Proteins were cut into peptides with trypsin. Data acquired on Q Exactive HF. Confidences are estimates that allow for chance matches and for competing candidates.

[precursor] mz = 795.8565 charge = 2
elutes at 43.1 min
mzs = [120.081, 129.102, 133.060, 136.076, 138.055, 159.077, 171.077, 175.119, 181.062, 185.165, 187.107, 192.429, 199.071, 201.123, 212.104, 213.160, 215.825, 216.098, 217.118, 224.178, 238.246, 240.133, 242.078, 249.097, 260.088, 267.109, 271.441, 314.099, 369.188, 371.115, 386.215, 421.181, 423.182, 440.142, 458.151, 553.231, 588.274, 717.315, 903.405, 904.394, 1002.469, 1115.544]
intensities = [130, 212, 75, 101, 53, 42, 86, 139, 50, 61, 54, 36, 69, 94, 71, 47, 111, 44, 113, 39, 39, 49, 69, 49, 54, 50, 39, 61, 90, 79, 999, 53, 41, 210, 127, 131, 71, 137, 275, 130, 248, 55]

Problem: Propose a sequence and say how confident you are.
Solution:
1) ESDGSIVWESDPNR	99%

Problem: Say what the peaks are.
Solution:
ion	m/z
y3	386.215
y7	903.405
y8	1002.469
y1	175.119
y6	717.315
b5-H2O	458.151
internal SI	201.123
y3-NH3	369.188
b4-H2O	371.115
y5	588.274
internal PN	212.104
internal SDG-H2O	242.078
b2-H2O	199.071
internal IV-CO	185.165
b3-H2O	314.099
y9	1115.544
internal SDG	260.088
internal IV	213.160

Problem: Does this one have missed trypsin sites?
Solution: No, none.

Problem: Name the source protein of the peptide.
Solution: Glucoamylase (Aud_000169, A0A8E0QKL6, Aspergillus udagawae), residues 603 to 616; number of other genes with the same peptide: 10.